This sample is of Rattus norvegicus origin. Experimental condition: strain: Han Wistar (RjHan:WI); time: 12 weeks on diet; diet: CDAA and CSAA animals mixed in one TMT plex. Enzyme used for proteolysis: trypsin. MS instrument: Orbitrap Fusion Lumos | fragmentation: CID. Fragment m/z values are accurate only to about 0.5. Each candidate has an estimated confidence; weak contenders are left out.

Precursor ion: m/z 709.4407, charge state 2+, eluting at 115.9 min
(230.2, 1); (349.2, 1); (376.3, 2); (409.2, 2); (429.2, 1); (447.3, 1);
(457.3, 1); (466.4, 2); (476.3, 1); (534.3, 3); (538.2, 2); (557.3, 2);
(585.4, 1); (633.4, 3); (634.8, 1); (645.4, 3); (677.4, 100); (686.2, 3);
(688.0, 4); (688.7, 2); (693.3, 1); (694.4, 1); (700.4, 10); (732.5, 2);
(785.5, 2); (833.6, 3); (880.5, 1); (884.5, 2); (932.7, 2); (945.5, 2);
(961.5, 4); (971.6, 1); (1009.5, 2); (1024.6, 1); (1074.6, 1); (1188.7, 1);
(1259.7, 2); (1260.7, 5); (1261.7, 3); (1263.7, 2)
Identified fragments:
| m/z | ion |
|---|---|
| 534.3 | y3 +SAK(tmt) |
| 633.4 | y4 +V |
| 833.6 | y6 +TV |
| 961.5 | y8 +GA |
| 686.2 | b6 |
| 700.4 | precursor-H2O++ |
First choice: (tmt)-GGIGATVVSAK(tmt)
Confidence: confident, 99%
Mods: a TMT 6/10/11-plex tag on the N-terminus and a TMT 6/10/11-plex tag on K11
Formula: C57[13C]8H114N14[15N]2O18
Calculated monoisotopic mass: 1416.8706 Da
Precursor error: -2.7 ppm
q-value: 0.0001
Neutral mass: 1416.867 Da
Peptide ends: one end was not made by the enzyme